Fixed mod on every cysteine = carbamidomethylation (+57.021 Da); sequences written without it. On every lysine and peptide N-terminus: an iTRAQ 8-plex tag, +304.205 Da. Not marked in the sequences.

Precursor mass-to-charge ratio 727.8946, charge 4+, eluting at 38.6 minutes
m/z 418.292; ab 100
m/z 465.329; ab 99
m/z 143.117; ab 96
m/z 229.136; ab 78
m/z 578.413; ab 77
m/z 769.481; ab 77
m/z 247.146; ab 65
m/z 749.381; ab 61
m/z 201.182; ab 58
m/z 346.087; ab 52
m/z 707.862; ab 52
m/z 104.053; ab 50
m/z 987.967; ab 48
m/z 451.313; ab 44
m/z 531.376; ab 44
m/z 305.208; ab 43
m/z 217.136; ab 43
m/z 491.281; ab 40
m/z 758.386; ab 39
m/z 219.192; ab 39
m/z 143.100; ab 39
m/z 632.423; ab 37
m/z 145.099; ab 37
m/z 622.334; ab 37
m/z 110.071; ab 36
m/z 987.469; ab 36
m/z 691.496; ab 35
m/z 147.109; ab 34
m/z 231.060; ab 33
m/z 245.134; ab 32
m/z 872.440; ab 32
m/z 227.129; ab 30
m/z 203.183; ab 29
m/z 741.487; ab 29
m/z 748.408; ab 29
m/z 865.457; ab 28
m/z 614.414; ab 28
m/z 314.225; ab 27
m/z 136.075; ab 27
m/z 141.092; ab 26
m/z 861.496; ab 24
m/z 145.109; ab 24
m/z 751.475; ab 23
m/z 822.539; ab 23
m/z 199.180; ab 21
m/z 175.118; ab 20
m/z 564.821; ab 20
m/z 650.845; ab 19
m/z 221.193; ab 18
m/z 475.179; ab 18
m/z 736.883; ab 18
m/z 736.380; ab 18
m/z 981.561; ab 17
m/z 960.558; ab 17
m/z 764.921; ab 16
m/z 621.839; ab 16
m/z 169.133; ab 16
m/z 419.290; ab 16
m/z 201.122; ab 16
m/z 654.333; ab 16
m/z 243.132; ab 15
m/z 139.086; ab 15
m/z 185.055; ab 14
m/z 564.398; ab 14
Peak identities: 451.31 (y1 +K), 564.40 (y2 +I), 748.41 (y10 2+), 418.29 (b1 +I), 531.38 (b2 +I), 632.42 (b3 +T), 769.48 (b4 +H), 981.56 (b6 +PN(deam)), 491.28 (b6 2+), 564.82 (b7 2+ +F), 621.84 (b8 2+ +N), 614.41 (b3-H2O), 751.48 (b4-H2O), 749.38 (b11-NH3 2+), 741.49 (a4), 104.05 (imm(M)), 110.07 (imm(H)), 305.21 (cleaved tag)
Peptide matches:
1. IITHPN(deam)FNGNTLDNDIM(ox)LIK - 0.95
PTMs: deamidation on N6 and oxidation on M17 | Calculated monoisotopic mass: 2907.5626 Da | Precursor error: -4.6 ppm | Source protein: Trypsin (P00761) | Position in protein: 78-97 | Taxon: Sus scrofa | Order taken from the database: P5-N6, G9-N10, T11-L18

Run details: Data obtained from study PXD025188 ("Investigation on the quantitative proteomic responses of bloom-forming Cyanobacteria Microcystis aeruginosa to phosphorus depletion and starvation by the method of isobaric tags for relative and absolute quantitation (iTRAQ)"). Sample origin: Microcystis aeruginosa. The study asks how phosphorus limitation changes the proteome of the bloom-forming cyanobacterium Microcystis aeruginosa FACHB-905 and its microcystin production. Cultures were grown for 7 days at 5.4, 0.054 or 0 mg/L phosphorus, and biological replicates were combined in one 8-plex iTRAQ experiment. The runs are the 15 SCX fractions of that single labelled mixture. Sample conditions: strain: FACHB-905; material: cells; medium: BG-11 with varied phosphorus; time: 7 days; mixed conditions: phosphorus 5.4 mg/L (2 replicates), 0.054 mg/L (3 replicates), 0 mg/L (3 replicates); fraction: SCX fraction 9. Protein digestion was performed with trypsin. Instrument: Q Exactive HF; fragmentation: HCD.